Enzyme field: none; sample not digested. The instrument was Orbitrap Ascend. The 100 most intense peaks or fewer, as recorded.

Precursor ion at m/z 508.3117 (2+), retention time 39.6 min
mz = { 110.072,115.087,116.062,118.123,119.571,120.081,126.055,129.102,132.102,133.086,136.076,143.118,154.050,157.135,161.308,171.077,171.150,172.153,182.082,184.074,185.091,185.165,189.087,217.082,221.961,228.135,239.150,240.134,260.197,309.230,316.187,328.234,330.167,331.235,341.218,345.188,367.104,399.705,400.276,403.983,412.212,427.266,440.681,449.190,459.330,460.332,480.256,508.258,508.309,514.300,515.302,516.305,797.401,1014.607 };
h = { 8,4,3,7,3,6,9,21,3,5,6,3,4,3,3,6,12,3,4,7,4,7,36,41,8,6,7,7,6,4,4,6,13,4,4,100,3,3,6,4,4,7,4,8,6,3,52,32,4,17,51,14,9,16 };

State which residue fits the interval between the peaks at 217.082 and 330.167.
The match is leucine or isoleucine (L/I): gap 113.085, residue mass 113.084.

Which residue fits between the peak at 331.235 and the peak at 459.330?
The step is 128.095; lysine (K) has residue mass 128.095 and matches it.

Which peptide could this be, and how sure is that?
SELVQKAKL, almost certain, 99%

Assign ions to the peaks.
y1 132.102 | a2 189.087 | b2 217.082 | y2 260.197 | int(KAK) 328.234 | b3 330.167 | y3 331.235 | int(LVQ) 341.218 | y7^2 400.276 | int(VQKA) 427.266 | y4 459.330 | y4+i 460.332 | p^2 508.309

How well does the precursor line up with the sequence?
From the calculated m/z, 508.3109, an error of +1.5 ppm follows.

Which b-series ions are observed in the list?
b2 and b3.